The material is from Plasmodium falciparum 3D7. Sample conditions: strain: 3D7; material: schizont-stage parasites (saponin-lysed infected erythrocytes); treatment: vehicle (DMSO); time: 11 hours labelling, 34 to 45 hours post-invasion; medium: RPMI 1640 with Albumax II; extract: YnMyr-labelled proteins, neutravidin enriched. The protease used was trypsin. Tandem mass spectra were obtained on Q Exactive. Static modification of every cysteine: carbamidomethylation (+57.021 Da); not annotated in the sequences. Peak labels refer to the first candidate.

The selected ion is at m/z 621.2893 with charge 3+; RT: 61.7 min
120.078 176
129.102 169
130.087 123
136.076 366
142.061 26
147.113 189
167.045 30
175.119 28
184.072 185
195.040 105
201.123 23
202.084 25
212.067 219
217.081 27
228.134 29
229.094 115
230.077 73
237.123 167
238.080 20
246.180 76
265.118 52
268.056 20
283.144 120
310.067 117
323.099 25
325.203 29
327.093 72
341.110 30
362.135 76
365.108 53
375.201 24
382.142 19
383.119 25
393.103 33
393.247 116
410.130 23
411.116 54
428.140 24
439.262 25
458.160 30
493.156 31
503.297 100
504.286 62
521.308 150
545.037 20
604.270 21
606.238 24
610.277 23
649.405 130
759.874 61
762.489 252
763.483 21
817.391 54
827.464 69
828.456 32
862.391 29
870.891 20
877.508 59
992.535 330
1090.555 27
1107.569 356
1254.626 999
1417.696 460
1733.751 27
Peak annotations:
* 1254.63 = y10
* 1417.70 = y11
* 136.08 = imm. Y
* 1107.57 = y9
* 992.54 = y8
* 762.49 = y6
* 212.07 = b2-17
* 147.11 = y1
* 120.08 = imm. F
* 129.10 = y1-18
* 237.12 = TY-28 internal
* 521.31 = y4
* 649.41 = y5
* 130.09 = y1-17
* 393.25 = y3
* 229.09 = b2
* 503.30 = y4-18
* 246.18 = y2
* 230.08 = ND internal
* 327.09 = b3-17
* 504.29 = y4-17
* 759.87 = y12^2
* 877.51 = y7
* 817.39 = y13^2
* 265.12 = TY internal
* 493.16 = FN[Deamidated]DD internal
* 325.20 = y5^2
* 1090.56 = y9-17
* 217.08 = DT internal
* 439.26 = y7^2
* 375.20 = QFV internal
* 428.14 = b4-17
Match: NNDTYFN[Deamidated]DDIKQFVK
Match probability: 0.99
Modified residues: deamidation on N7; Molecular formula: C83H120N20O29; Calculated monoisotopic mass: 1860.8530 Da; Bond coverage: 13 of 14; Protein: Merozoite surface protein 1 (MSP1, Q8I0U8); Position in protein: 1009-1023; Observed mass: 1860.846 Da